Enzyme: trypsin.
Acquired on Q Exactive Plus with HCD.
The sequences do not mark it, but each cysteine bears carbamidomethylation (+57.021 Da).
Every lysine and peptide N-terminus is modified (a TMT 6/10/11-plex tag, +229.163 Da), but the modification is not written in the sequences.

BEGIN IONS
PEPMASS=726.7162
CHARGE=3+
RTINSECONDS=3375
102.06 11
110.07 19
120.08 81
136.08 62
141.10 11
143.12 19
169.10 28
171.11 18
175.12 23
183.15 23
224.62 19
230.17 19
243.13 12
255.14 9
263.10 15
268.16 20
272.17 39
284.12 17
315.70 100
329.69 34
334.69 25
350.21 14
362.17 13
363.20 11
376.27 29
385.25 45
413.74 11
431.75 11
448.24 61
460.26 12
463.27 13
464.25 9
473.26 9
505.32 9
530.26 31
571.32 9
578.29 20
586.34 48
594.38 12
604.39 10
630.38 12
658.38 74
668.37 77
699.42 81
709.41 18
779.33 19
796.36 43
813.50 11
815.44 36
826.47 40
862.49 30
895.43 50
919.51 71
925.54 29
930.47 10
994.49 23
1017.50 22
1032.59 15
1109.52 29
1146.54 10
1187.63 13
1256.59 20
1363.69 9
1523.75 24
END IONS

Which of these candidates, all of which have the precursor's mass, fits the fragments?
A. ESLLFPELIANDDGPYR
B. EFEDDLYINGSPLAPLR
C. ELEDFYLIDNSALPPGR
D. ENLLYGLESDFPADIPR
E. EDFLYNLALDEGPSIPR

Which one? D, ENLLYGLESDFPADIPR.

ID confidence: 99%
Annotated peaks: 175.12 (y1) | 272.17 (y2) | 385.25 (y3) | 571.32 (y5) | 668.37 (y6) | 334.69 (y6(2+)) | 815.44 (y7) | 930.47 (y8) | 1017.50 (y9) | 1146.54 (y10) | 473.26 (b2) | 586.34 (b3) | 699.42 (b4) | 862.49 (b5) | 919.51 (b6) | 1032.59 (b7) | 1363.69 (b10) | 255.14 (y2-NH3) | 141.10 (internal-PA-CO) | 143.12 (internal-GL-CO) | 169.10 (internal-PA) | 171.11 (internal-GL) | 243.13 (internal-LE) | 263.10 (internal-DF) | 284.12 (internal-PAD) | 102.06 (imm E) | 120.08 (imm F) | 136.08 (imm Y) | 230.17 (tag ion)